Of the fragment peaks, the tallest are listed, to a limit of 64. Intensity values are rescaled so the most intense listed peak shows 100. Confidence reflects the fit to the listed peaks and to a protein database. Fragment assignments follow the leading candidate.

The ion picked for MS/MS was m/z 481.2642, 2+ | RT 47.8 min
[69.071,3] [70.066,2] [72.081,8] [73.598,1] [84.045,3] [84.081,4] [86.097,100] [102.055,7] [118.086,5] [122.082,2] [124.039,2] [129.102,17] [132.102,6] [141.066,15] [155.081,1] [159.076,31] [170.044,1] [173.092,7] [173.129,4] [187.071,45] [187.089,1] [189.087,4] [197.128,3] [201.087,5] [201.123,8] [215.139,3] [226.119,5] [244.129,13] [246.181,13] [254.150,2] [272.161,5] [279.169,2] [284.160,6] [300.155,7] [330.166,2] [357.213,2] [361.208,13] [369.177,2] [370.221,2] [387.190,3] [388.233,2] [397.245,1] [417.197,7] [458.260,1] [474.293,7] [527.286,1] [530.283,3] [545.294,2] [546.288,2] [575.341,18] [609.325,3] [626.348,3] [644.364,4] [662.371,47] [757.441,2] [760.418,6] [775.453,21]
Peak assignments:
118.09 y1
246.18 y2
361.21 y3
474.29 y4
575.34 y5
662.37 y6
775.45 y7
388.23 y7++
187.07 b2
300.16 b3
387.19 b4
279.17 y5-H2O++
644.36 y6-H2O
757.44 y7-H2O
369.18 b4-H2O
159.08 a2
272.16 a3
173.13 int(IS-CO)
189.09 int(ST)
197.13 int(TI-H2O)
201.12 int(IS)
215.14 int(TI)
244.13 int(DK)
330.17 int(EIS)
357.21 int(IDK)
417.20 int(STID)
458.26 int(TIDK)
72.08 imm. V
84.05 imm. E-H2O
84.08 imm. K-NH3
86.10 imm. L/I
102.06 imm. E
Peptide: GEISTIDKV - 0.99
Modifications: none
Calculated mass: 960.5128 Da
Precursor error: +1.1 ppm
Bonds covered: 7 of 8
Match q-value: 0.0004
Protein: Prolyl 4-hydroxylase subunit alpha-1 (P4HA1, P13674)
Position in protein: 197-205
Precursor neutral mass: 960.514 Da

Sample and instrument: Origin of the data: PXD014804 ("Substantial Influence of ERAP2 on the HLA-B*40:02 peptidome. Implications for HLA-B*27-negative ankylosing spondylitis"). Source organism: Homo sapiens. The sample: strain: HMy2.C1R transfected with HLA-B*40:02; material: B lymphoblastoid cells; extract: HLA class I-bound peptides (W6/32 immunoaffinity, acid elution). Enzyme: none (no digestion step). Acquisition details: instrument Q Exactive, fragmentation HCD.